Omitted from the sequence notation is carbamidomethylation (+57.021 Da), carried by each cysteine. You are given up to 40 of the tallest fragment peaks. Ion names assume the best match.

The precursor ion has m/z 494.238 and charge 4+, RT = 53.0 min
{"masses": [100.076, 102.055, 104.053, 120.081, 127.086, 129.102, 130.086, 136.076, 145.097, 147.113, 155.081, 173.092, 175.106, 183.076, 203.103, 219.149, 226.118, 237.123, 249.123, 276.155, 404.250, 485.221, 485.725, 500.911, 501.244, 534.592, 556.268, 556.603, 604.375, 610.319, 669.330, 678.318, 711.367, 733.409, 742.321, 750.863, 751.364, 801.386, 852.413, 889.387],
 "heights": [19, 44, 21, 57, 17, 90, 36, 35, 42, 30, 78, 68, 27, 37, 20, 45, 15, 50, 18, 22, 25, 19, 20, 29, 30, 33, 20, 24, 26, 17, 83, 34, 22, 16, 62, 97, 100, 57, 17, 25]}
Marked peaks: 147.113 is y1, 276.155 is y2, 404.250 is y3, 733.409 is y6, 669.330 is y11++, 750.863 is y12++, 500.911 is y12+++, 801.386 is y13++, 534.592 is y13+++, 129.102 is y1-H2O, 130.086 is y1-NH3, 183.076 is b2-H2O, 102.055 is a1, 173.092 is a2, 175.106 is int. TT-CO, 203.103 is int. TT, 104.053 is M immonium, 136.076 is Y immonium, 501.244 is y12+++ isotope, 751.364 is y12++ isotope
Sequence: EAATTYMREGMESIKEK (almost certain, 99%)
Monoisotopic mass: 1972.9234 Da
Share of listed intensity explained: 59%
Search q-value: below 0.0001
Neutral mass: 1972.923 Da

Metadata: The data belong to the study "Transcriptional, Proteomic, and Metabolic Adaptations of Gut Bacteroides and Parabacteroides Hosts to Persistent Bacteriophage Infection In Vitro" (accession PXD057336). The enzyme used for digestion was trypsin. Run on Orbitrap Exploris 480, fragmented with HCD.